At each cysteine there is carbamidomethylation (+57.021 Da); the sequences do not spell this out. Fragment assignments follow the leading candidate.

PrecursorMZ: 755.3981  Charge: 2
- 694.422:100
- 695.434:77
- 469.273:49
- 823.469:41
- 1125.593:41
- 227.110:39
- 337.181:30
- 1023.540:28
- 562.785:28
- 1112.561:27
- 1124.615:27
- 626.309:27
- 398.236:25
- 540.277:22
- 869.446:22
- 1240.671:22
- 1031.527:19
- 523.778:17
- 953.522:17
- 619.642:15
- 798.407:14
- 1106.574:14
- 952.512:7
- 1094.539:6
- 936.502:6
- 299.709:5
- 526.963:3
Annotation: 398.236 is y4 | 469.273 is y5 | 540.277 is b7-H2O | 694.422 is y7 | 823.469 is y8 | 952.512 is y9 | 1023.540 is y10 | 1094.539 is b12-H2O | 1106.574 is y11-H2O | 1112.561 is b12 | 1124.615 is y11
Sequence: ATAAATAEEPKAPGPK (confidence 0.90)
Chemical formula: C65H108N18O23
Error: -1.2 ppm
Measured neutral mass: 1508.782 Da
Termini: one end was not made by the enzyme

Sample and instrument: Sample organism: Chlamydomonas reinhardtii. The sample: material: purified mitochondria; extract: immunoprecipitation eluate. Proteins were cut into peptides with trypsin. Run on Q Exactive.